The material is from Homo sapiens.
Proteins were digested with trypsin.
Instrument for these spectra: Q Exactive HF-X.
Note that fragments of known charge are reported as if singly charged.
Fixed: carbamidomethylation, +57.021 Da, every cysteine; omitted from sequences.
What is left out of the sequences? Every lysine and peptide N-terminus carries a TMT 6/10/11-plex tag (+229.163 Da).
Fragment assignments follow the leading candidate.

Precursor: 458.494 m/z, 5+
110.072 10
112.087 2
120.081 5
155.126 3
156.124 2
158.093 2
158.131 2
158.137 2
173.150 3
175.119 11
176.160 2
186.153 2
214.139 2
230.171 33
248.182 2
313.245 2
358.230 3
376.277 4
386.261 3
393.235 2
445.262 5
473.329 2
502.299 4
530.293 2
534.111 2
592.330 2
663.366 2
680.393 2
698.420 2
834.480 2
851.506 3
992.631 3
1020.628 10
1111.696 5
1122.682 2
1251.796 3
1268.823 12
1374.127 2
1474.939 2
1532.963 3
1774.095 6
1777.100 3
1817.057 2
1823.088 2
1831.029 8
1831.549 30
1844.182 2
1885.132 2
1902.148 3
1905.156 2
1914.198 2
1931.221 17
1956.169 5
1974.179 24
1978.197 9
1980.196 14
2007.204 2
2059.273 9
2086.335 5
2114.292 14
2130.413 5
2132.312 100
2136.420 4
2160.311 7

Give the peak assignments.
112.09 -> imm R-NH3 | 120.08 -> imm F | 158.09 -> y1-NH3 | 175.12 -> y1 | 230.17 -> cleaved tag | 358.23 -> b1 | 445.26 -> b2 | 502.30 -> b5-NH3²⁺ | 592.33 -> b3 | 663.37 -> b4 | 992.63 -> a5 | 1020.63 -> b5 | 1251.80 -> y8-NH3 | 1268.82 -> y8 | 1474.94 -> b7 | 1844.18 -> y11 | 1914.20 -> y12-NH3 | 1931.22 -> y12

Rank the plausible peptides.
QSFAKPKGPAGKR
Confidence: 99%

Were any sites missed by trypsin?
2, on the C-terminal side of K7 and K12.

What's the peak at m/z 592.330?
Assignment for m/z 592.330: b3, i.e. the first 3 residues (QSF), charge 1+.

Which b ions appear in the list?
b1, b2, b3, b4, b5 and b7.